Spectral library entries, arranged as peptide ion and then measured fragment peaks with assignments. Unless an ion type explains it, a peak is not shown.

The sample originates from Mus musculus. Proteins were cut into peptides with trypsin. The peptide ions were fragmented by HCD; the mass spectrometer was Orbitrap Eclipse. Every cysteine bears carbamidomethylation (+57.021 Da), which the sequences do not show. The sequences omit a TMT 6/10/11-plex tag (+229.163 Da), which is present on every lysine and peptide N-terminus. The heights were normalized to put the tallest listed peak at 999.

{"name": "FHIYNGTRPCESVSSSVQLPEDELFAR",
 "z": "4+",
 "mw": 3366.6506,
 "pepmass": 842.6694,
 "ions": [[110.071, 74, "immonium H"], [120.081, 60, "immonium F"], [136.076, 61, "immonium Y"], [159.113, 58, "SV-CO internal"], [175.119, 187, "y1"], [187.107, 41, "SV internal"], [199.108, 95, "PE-CO internal"], [227.102, 95, "PE internal"], [228.134, 42, "VQ internal"], [230.170, 359, "intact tag"], [245.077, 49, "ED internal"], [246.156, 50, "y2"], [342.129, 181, "PED internal"], [349.244, 110, "a1"], [358.160, 42, "DEL internal"], [376.198, 70, "y3-NH3"], [377.238, 239, "b1"], [393.224, 83, "y3"], [471.172, 190, "PEDE internal"], [486.303, 90, "a2"], [488.740, 90, "y8++"], [506.308, 112, "y4"], [514.297, 422, "b2"], [564.610, 86, "b12+++"], [584.256, 83, "PEDEL internal"], [609.832, 57, "b8++"], [627.381, 165, "b3"], [635.351, 317, "y5"], [750.377, 231, "y6"], [802.895, 118, "b11++"], [837.406, 106, "b12-H2O++"], [846.411, 263, "b12++"], [879.420, 171, "y7"], [895.946, 87, "b13++"], [896.446, 121, "b13++ isotope"], [930.457, 58, "b14-H2O++"], [939.461, 63, "b14++"], [939.962, 105, "b14++ isotope"], [959.452, 48, "y8-NH3"], [973.972, 75, "b15-H2O++"], [974.473, 108, "b15-NH3++"], [976.472, 999, "y8"], [982.977, 72, "b15++"], [1017.488, 205, "b16-H2O++"], [1026.493, 109, "b16++"], [1089.556, 152, "y9"], [1140.055, 47, "b18++"], [1200.591, 62, "y10-NH3"], [1217.614, 75, "y10"]]}
P(correct): 99%

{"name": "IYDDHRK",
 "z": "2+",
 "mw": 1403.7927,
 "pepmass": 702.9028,
 "ions": [[110.071, 153, "immonium H"], [230.170, 999, "intact tag"], [315.259, 90, "a1"], [343.254, 80, "b1"], [376.276, 301, "y1"], [515.350, 56, "y2-NH3"], [621.344, 111, "b3"], [652.409, 133, "y3-NH3"], [669.435, 326, "y3"], [694.391, 46, "p-NH3++"], [736.371, 202, "b4"], [767.436, 32, "y4-NH3"], [784.461, 27, "y4"], [1062.551, 26, "y6"]]}
P(correct): 98%

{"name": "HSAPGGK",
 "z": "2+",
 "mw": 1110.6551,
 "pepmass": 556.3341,
 "ions": [[110.071, 32, "immonium H"], [230.170, 779, "intact tag"], [339.234, 162, "a1"], [367.229, 274, "b1"], [376.276, 71, "y1"], [426.267, 74, "a2"], [433.298, 72, "y2"], [436.251, 48, "b2-H2O"], [454.262, 318, "b2"], [490.319, 84, "y3"], [497.304, 104, "a3"], [507.288, 79, "b3-H2O"], [525.299, 258, "b3"], [547.330, 54, "p-H2O++"], [569.362, 14, "y4-H2O"], [587.372, 999, "y4"], [658.409, 241, "y5"], [679.373, 19, "b5"], [727.431, 23, "y6-H2O"], [736.395, 19, "b6"], [745.441, 357, "y6"]]}
P(correct): 99%

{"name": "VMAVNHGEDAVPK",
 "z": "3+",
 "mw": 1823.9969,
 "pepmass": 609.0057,
 "ions": [[110.071, 599, "immonium H"], [187.071, 36, "GE internal"], [195.087, 52, "HG internal"], [230.170, 783, "intact tag"], [252.109, 40, "NH internal"], [301.243, 90, "a1"], [302.098, 56, "GED internal"], [329.238, 187, "b1"], [376.276, 329, "y1"], [432.733, 67, "b6-NH3++"], [439.157, 55, "HGED internal"], [441.247, 72, "b6++"], [460.279, 212, "b2"], [461.244, 42, "b7-NH3++"], [469.757, 97, "b7++"], [473.328, 999, "y2"], [503.321, 56, "a3"], [531.316, 408, "b3"], [534.278, 47, "b8++"], [572.396, 66, "y3"], [583.279, 93, "b9-NH3++"], [591.792, 211, "b9++"], [602.390, 46, "a4"], [627.311, 31, "b10++"], [630.384, 314, "b4"], [643.433, 51, "y4"], [716.432, 58, "a5"], [744.427, 454, "b5"], [758.459, 37, "y5"], [944.523, 35, "y7"]]}
P(correct): 99%